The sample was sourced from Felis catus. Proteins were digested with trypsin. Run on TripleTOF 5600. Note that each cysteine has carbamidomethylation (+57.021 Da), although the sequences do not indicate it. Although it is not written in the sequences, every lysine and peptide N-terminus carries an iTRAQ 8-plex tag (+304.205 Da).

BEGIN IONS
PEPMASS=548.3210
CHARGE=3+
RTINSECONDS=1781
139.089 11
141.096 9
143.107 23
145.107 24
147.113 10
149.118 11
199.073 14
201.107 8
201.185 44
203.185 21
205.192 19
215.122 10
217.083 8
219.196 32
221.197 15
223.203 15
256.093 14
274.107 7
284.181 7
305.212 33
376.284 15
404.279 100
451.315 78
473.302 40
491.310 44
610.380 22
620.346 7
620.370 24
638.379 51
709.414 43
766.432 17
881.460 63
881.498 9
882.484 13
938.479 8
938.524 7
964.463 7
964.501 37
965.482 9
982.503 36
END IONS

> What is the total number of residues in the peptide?
Residue count: 10.

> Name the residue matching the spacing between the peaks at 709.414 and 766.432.
A gap of 57.018 fits glycine (G), residue mass 57.021.

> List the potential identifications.
VSFAGDTIPK (near certain, 99%)

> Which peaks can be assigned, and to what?
217.083 is int DT; 305.212 is whole tag; 376.284 is a1; 404.279 is b1; 451.315 is y1; 473.302 is b2-H2O; 491.310 is b2; 610.380 is a3; 620.346 is y9 2+; 620.370 is b3-H2O; 638.379 is b3; 709.414 is b4; 766.432 is b5; 881.460 is b6; 964.501 is b7-H2O; 982.503 is b7

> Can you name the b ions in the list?
b1, b2, b3, b4, b5, b6 and b7.